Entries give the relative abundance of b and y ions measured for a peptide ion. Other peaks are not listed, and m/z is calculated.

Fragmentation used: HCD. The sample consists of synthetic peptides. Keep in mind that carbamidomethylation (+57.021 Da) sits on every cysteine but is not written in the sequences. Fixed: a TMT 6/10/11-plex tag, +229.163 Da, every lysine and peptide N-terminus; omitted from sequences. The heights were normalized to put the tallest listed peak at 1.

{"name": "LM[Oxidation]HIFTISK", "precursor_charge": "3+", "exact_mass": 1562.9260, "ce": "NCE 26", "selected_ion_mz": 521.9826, "masses": [288.70, 314.18, 339.22, 343.25, 370.72, 376.28, 412.76, 444.25, 463.31, 469.30, 490.29, 494.78, 537.83, 551.32, 576.39, 594.84, 627.35, 677.44, 740.43, 824.51, 887.50, 937.59, 988.55], "heights": [0.020, 0.530, 0.040, 0.010, 1.000, 0.210, 0.070, 0.550, 0.990, 0.020, 0.060, 0.400, 0.060, 0.070, 0.530, 0.070, 0.740, 0.820, 0.140, 0.970, 0.020, 0.030, 0.020], "ion": ["y3(2+)", "b3(2+)", "y4(2+)", "b1", "b4(2+)", "y1", "y5(2+)", "b5(2+)", "y2", "y6(2+)", "b2", "b6(2+)", "y7(2+)", "b7(2+)", "y3", "b8(2+)", "b3", "y4", "b4", "y5", "b5", "y6", "b6"]}

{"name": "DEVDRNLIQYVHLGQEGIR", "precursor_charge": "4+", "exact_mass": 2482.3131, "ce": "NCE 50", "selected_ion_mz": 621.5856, "masses": [175.12, 288.20, 345.20, 345.22, 422.72, 455.25, 474.24, 479.74, 536.29, 573.31, 592.83, 602.33, 656.86, 659.35, 688.34, 738.39, 772.43, 787.92, 909.49, 1071.56, 1184.65, 1312.71], "heights": [0.465, 0.047, 0.163, 0.279, 0.302, 0.023, 0.279, 0.628, 0.744, 0.186, 0.558, 0.070, 1.000, 0.604, 0.279, 0.186, 0.372, 0.023, 0.140, 0.070, 0.070, 0.070], "ion": ["y1", "y2", "b1", "y3", "b5(2+)", "y8(2+)", "b2", "b6(2+)", "b7(2+)", "b3", "b8(2+)", "y5", "b9(2+)", "y6", "b4", "b10(2+)", "y7", "b11(2+)", "y8", "b7", "b8", "b9"]}

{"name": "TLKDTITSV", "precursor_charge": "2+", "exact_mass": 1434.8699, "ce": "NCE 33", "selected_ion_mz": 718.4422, "masses": [205.12, 306.17, 331.22, 444.30, 458.80, 509.32, 565.86, 616.39, 659.90, 801.56, 916.59, 992.58, 1017.63, 1105.67, 1130.72], "heights": [0.050, 0.030, 0.080, 0.030, 1.000, 0.410, 0.730, 0.700, 0.420, 0.020, 0.020, 0.040, 0.040, 0.040, 0.040], "ion": ["y2", "y3", "b1", "b2", "b4(2+)", "b5(2+)", "b6(2+)", "b7(2+)", "b8(2+)", "b3", "b4", "y7", "b5", "y8", "b6"]}

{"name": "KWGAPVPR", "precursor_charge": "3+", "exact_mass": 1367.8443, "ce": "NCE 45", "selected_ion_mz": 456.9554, "masses": [175.12, 272.17, 294.22, 371.24, 387.26, 415.77, 468.29, 499.81, 539.33, 549.35, 587.43, 596.35, 773.51, 782.43, 830.53, 901.57], "heights": [0.480, 0.430, 0.140, 0.040, 0.130, 1.000, 0.260, 0.060, 0.070, 0.010, 0.070, 0.200, 0.020, 0.210, 0.070, 0.050], "ion": ["y1", "y2", "b1(2+)", "y3", "b2(2+)", "b3(2+)", "y4", "b5(2+)", "y5", "b6(2+)", "b1", "y6", "b2", "y7", "b3", "b4"]}

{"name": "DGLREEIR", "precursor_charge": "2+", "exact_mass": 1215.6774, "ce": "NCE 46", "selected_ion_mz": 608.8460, "masses": [175.12, 288.20, 336.21, 345.20, 400.73, 402.22, 417.25, 436.75, 465.25, 515.30, 521.79, 546.29, 671.40, 800.45, 872.49, 929.49], "heights": [1.000, 0.730, 0.050, 0.230, 0.040, 0.230, 0.130, 0.230, 0.080, 0.220, 0.040, 0.130, 0.060, 0.030, 0.040, 0.050], "ion": ["y1", "y2", "b4(2+)", "b1", "b5(2+)", "b2", "y3", "y7(2+)", "b6(2+)", "b3", "b7(2+)", "y4", "b4", "b5", "y7", "b6"]}

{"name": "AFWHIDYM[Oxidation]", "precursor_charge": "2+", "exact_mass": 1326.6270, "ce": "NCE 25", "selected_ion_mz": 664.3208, "masses": [329.12, 386.21, 442.75, 444.14, 448.28, 500.27, 557.23, 581.80, 634.36, 694.29, 771.41, 884.50, 999.52], "heights": [0.330, 0.440, 0.240, 0.210, 0.040, 1.000, 0.120, 0.830, 0.110, 0.090, 0.340, 0.280, 0.210], "ion": ["y2", "b4(2+)", "b5(2+)", "y3", "b2", "b6(2+)", "y4", "b7(2+)", "b3", "y5", "b4", "b5", "b6"]}